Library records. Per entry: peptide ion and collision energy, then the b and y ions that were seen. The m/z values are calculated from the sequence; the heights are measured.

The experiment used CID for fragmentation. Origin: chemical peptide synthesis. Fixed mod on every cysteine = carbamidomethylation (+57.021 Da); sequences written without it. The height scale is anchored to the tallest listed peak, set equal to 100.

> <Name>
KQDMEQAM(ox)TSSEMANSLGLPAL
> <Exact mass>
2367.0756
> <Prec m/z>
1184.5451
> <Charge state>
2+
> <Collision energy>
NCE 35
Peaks
> 372.188 3 "b3+"
> 413.276 6 "y4+"
> 470.297 6 "y5+"
> 503.228 5 "b4+"
> 583.381 8 "y6+"
> 627.260 3 "b11++"
> 632.271 14 "b5+"
> 670.413 17 "y7+"
> 691.782 3 "b12++"
> 757.302 3 "b13++"
> 760.329 19 "b6+"
> 784.456 10 "y8+"
> 792.821 5 "b14++"
> 831.367 36 "b7+"
> 849.842 8 "b15++"
> 855.493 10 "y9+"
> 893.358 10 "b16++"
> 949.900 13 "b17++"
> 978.402 59 "b8+"
> 986.534 13 "y10+"
> 1034.953 63 "b19++"
> 1079.450 30 "b9+"
> 1083.479 19 "b20++"
> 1115.577 6 "y11+"
> 1118.998 100 "b21++"
> 1166.482 67 "b10+"
> 1202.609 5 "y12+"
> 1253.514 13 "b11+"
> 1289.641 8 "y13+"
> 1382.556 22 "b12+"
> 1390.688 13 "y14+"
> 1513.597 21 "b13+"
> 1537.724 10 "y15+"
> 1584.634 24 "b14+"
> 1608.761 10 "y16+"
> 1698.677 19 "b15+"
> 1736.819 5 "y17+"
> 1785.709 13 "b16+"
> 1865.862 2 "y18+"
> 1898.793 40 "b17+"
> 1955.814 11 "b18+"

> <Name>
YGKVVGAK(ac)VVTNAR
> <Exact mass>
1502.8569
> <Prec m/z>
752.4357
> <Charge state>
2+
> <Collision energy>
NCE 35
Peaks
> 246.156 1 "y2+"
> 349.187 10 "b3+"
> 360.199 4 "y3+"
> 423.248 1 "b8++"
> 448.255 31 "b4+"
> 461.247 15 "y4+"
> 522.316 1 "b10++"
> 528.812 4 "y10++"
> 547.324 33 "b5+"
> 560.315 15 "y5+"
> 578.346 1 "y11++"
> 604.345 7 "b6+"
> 642.393 16 "y12++"
> 659.383 18 "y6+"
> 670.904 6 "y13++"
> 675.382 9 "b7+"
> 829.489 18 "y7+"
> 845.488 11 "b8+"
> 900.526 16 "y8+"
> 944.556 12 "b9+"
> 957.548 100 "y9+"
> 1043.625 14 "b10+"
> 1056.616 71 "y10+"
> 1144.672 6 "b11+"
> 1155.684 27 "y11+"
> 1258.715 2 "b12+"
> 1329.753 3 "b13+"

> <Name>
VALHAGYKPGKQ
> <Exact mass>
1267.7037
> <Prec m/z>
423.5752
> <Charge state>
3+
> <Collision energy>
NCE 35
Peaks
> 147.076 8 "y1+"
> 171.113 13 "b2+"
> 211.132 2 "b4++"
> 215.126 10 "y4++"
> 275.171 2 "y2+"
> 279.174 1 "y5++"
> 284.197 3 "b3+"
> 332.193 2 "y3+"
> 356.692 1 "b7++"
> 360.706 3 "y6++"
> 389.216 7 "y7++"
> 429.246 14 "y4+"
> 469.266 1 "b9++"
> 492.293 5 "b5+"
> 493.264 55 "y9++"
> 549.806 100 "y10++"
> 557.341 3 "y5+"
> 561.825 42 "b11++"
> 585.325 55 "y11++"
> 712.378 15 "b7+"
> 720.404 1 "y6+"
> 777.425 5 "y7+"
> 840.473 3 "b8+"
> 848.462 8 "y8+"

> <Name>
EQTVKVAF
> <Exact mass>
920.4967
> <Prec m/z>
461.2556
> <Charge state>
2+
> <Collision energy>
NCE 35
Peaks
> 166.086 100 "y1+"
> 237.123 42 "y2+"
> 258.108 9 "b2+"
> 332.705 3 "y6++"
> 336.192 6 "y3+"
> 359.156 5 "b3+"
> 378.716 12 "b7++"
> 396.734 2 "y7++"
> 563.355 11 "y5+"
> 664.403 29 "y6+"
> 685.388 5 "b6+"
> 756.425 17 "b7+"

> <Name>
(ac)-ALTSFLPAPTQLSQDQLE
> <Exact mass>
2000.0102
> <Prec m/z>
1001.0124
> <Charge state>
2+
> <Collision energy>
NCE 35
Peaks
> 328.187 4 "b3+"
> 415.219 12 "b4+"
> 504.230 4 "y4+"
> 562.287 35 "b5+"
> 632.289 4 "y5+"
> 675.371 69 "b6+"
> 719.321 8 "y6+"
> 772.424 15 "b7+"
> 832.405 8 "y7+"
> 843.461 19 "b8+"
> 960.463 4 "y8+"
> 1158.564 42 "y10+"
> 1282.704 15 "b12+"
> 1326.654 100 "y12+"
> 1439.738 15 "y13+"

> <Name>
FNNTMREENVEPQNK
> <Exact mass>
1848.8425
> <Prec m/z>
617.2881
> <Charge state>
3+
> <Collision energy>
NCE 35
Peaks
> 243.637 3 "y4++"
> 261.156 6 "y2+"
> 262.119 19 "b2+"
> 308.158 2 "y5++"
> 357.693 2 "y6++"
> 376.162 4 "b3+"
> 382.679 1 "b6++"
> 389.214 4 "y3+"
> 414.714 3 "y7++"
> 447.200 3 "b7++"
> 477.209 7 "b4+"
> 479.235 3 "y8++"
> 486.267 88 "y4+"
> 511.722 10 "b8++"
> 543.757 6 "y9++"
> 568.743 20 "b9++"
> 608.250 53 "b5+"
> 682.799 28 "b11++"
> 687.328 33 "y11++"
> 714.378 21 "y6+"
> 731.325 3 "b12++"
> 737.851 24 "y12++"
> 764.351 5 "b6+"
> 794.873 100 "y13++"
> 828.421 21 "y7+"
> 851.894 22 "y14++"
> 893.393 3 "b7+"
> 957.464 5 "y8+"
> 1022.436 5 "b8+"
> 1086.506 3 "y9+"
> 1136.479 4 "b9+"
> 1235.547 2 "b10+"
> 1364.590 1 "b11+"

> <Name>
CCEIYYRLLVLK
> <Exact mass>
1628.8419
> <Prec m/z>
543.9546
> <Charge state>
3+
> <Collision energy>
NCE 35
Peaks
> 260.197 5 "y2+"
> 293.220 1 "y5++"
> 321.069 7 "b2+"
> 359.265 6 "y3+"
> 371.271 3 "y6++"
> 450.111 8 "b3+"
> 452.803 11 "y7++"
> 472.349 3 "y4+"
> 523.215 7 "b7++"
> 534.334 94 "y8++"
> 563.195 3 "b4+"
> 579.757 7 "b8++"
> 585.433 3 "y5+"
> 590.876 24 "y9++"
> 636.299 15 "b9++"
> 655.398 100 "y10++"
> 685.833 15 "b10++"
> 726.259 7 "b5+"
> 735.413 34 "y11++"
> 741.535 2 "y6+"
> 742.375 6 "b11++"
> 1271.591 1 "b9+"

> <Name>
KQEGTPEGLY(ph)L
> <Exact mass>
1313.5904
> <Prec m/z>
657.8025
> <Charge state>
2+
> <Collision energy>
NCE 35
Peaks
> 375.132 38 "y2+"
> 386.203 5 "b3+"
> 414.198 3 "b8++"
> 443.225 3 "b4+"
> 470.740 1 "b9++"
> 488.216 5 "y3+"
> 544.273 64 "b5+"
> 545.237 32 "y4+"
> 592.255 85 "b10++"
> 641.325 7 "b6+"
> 674.280 1 "y5+"
> 770.368 24 "b7+"
> 771.332 71 "y6+"
> 827.389 4 "b8+"
> 872.380 4 "y7+"
> 929.402 6 "y8+"
> 940.473 100 "b9+"
> 1058.444 4 "y9+"
> 1183.503 3 "b10+"

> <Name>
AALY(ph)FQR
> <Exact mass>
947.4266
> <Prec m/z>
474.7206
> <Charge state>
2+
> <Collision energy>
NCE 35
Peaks
> 143.081 2 "b2+"
> 175.119 3 "y1+"
> 256.166 6 "b3+"
> 303.178 4 "y2+"
> 403.683 100 "y5++"
> 439.202 10 "y6++"
> 450.246 12 "y3+"
> 499.195 7 "b4+"
> 646.264 2 "b5+"
> 693.276 30 "y4+"
> 774.322 5 "b6+"
> 806.360 21 "y5+"

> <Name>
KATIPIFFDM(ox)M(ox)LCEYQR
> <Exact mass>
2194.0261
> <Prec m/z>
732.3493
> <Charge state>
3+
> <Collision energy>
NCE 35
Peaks
> 233.624 1 "y3++"
> 303.178 9 "y2+"
> 378.161 6 "y5++"
> 386.242 2 "b7++"
> 414.271 36 "b4+"
> 434.703 4 "y6++"
> 459.776 3 "b8++"
> 466.241 26 "y3+"
> 508.220 6 "y7++"
> 517.289 1 "b9++"
> 581.738 20 "y8++"
> 590.807 4 "b10++"
> 595.283 26 "y4+"
> 624.408 19 "b6+"
> 639.252 22 "y9++"
> 664.325 20 "b11++"
> 712.786 35 "y10++"
> 720.867 18 "b12++"
> 755.314 51 "y5+"
> 771.476 20 "b7+"
> 786.320 25 "y11++"
> 800.882 8 "b13++"
> 842.862 2 "y12++"
> 865.404 14 "b14++"
> 868.398 15 "y6+"
> 891.388 100 "y13++"
> 918.545 13 "b8+"
> 946.935 13 "b15++"
> 947.930 10 "y14++"
> 998.454 3 "y15++"
> 1010.964 25 "b16++"
> 1015.434 7 "y7+"
> 1033.572 10 "b9+"
> 1162.469 3 "y8+"
> 1180.607 3 "b10+"
> 1277.496 3 "y9+"
> 1327.642 2 "b11+"
> 1424.564 1 "y10+"
> 1440.727 2 "b12+"

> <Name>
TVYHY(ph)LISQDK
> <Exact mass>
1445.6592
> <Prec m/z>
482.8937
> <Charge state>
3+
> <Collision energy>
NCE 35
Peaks
> 201.123 6 "b2+"
> 390.198 6 "y3+"
> 429.183 5 "b6++"
> 473.718 4 "y7++"
> 477.230 11 "y4+"
> 590.314 7 "y5+"
> 623.779 100 "y9++"
> 673.313 1 "y10++"
> 857.359 4 "b6+"

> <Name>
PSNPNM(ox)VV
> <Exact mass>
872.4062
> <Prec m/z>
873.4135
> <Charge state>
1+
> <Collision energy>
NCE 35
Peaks
> 299.135 2 "b3+"
> 364.190 3 "y3+"
> 396.188 2 "b4+"
> 478.233 3 "y4+"
> 510.231 7 "b5+"
> 575.286 93 "y5+"
> 657.266 21 "b6+"
> 689.329 35 "y6+"
> 756.334 100 "b7+"
> 776.361 3 "y7+"

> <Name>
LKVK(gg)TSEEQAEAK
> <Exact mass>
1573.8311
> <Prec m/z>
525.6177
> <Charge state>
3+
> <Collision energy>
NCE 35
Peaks
> 171.131 1 "b3++"
> 218.150 41 "y2+"
> 242.186 30 "b2+"
> 273.648 3 "y5++"
> 292.200 7 "b4++"
> 338.169 4 "y6++"
> 341.255 10 "b3+"
> 342.724 20 "b5++"
> 347.193 14 "y3+"
> 386.240 12 "b6++"
> 402.690 4 "y7++"
> 418.230 45 "y4+"
> 446.206 19 "y8++"
> 450.761 48 "b7++"
> 496.730 22 "y9++"
> 515.282 24 "b8++"
> 546.288 43 "y5+"
> 579.312 24 "b9++"
> 583.393 30 "b4+"
> 614.830 23 "b10++"
> 617.799 33 "y10++"
> 667.333 100 "y11++"
> 675.331 74 "y6+"
> 679.352 77 "b11++"
> 684.440 23 "b5+"
> 714.870 34 "b12++"
> 731.381 45 "y12++"
> 771.472 9 "b6+"
> 804.373 31 "y7+"
> 891.405 14 "y8+"
> 900.515 10 "b7+"
> 992.453 14 "y9+"
> 1029.557 3 "b8+"